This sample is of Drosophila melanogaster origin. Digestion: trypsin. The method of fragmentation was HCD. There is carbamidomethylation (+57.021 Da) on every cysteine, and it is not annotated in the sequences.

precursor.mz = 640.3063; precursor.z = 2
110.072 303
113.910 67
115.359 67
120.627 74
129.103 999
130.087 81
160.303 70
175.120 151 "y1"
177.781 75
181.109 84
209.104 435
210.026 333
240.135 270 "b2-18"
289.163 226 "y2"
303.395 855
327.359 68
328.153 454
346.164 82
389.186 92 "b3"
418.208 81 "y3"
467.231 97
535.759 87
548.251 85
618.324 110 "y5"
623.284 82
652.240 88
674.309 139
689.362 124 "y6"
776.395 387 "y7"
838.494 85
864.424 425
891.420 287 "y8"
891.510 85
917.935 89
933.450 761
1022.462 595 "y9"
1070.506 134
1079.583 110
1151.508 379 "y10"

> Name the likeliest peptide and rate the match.
KEMDSASIENR
Estimated confidence: 0.99
Close rivals: nothing close

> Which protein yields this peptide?
Mitochondrial import inner membrane translocase subunit TIM44 (CG11779-RA, H5V8E8), residues 219 to 229; the same sequence is also encoded elsewhere (other genes: 3).

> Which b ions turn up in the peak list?
b3.